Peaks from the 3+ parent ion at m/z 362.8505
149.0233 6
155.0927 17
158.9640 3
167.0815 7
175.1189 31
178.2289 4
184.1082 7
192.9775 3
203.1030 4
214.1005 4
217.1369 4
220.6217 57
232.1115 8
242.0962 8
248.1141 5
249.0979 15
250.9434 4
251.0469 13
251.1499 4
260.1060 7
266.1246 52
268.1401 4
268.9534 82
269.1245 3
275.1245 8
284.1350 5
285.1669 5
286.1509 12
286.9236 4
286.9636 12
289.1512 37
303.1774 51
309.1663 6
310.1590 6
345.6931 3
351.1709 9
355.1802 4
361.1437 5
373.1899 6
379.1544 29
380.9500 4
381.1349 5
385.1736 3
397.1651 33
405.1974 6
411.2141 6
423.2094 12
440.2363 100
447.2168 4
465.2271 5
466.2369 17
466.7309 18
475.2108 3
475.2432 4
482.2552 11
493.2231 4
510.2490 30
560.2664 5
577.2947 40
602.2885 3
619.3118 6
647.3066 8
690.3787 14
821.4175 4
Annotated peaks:
y3: 440.2363
y3²⁺: 220.6217
b2: 266.1246
y2: 303.1774
y4: 577.2947
y4²⁺: 289.1512
b3: 397.1651
y1: 175.1189
b4: 510.2490
b3-H2O: 379.1544
y7-NH3²⁺: 466.7309
b2-NH3: 249.0979
y5: 690.3787
y3-NH3: 423.2094
y2-NH3: 286.1509
a4: 482.2552
HH internal: 275.1245
b5: 647.3066
QM-CO internal: 232.1115
QM internal: 260.1060
a5: 619.3118
QMI internal: 373.1899
y6²⁺: 411.2141
b2-H2O: 248.1141
y2-H2O: 285.1669
y4-NH3: 560.2664
y6: 821.4175
b4-NH3: 493.2231
y7²⁺: 475.2432
IH internal: 251.1499
y5²⁺: 345.6931
Candidate: HQMIHHQR
Probability correct: 99%
Chemical formula: C45H71N19O11S; Explained intensity: 69%; Cleavages seen: 7 of 7; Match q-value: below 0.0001; Source protein: YLP motif-containing protein 1 (Ylpm1, Q9R0I7); Protein positions: 126-133

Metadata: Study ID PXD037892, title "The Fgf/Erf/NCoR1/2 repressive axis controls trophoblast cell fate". Sample origin: Mus musculus. Anti-FLAG M2 co-immunoprecipitation from nuclear extracts of Tbl1x-3xFlag trophoblast stem cells; on-bead trypsin/LysC digestion; nano RSLC coupled to Orbitrap Fusion Lumos or Q Exactive HF. Sample details: strain: TSGFP trophoblast stem cell line; material: trophoblast stem cells; genotype: Tbl1x-3xFlag overexpression; treatment: PD0325901; dose: 3 µM; extract: anti-FLAG co-immunoprecipitation of nuclear extract, on-bead digest; method: Orbitrap Fusion Lumos. Digested with trypsin. MS/MS fragmentation: HCD.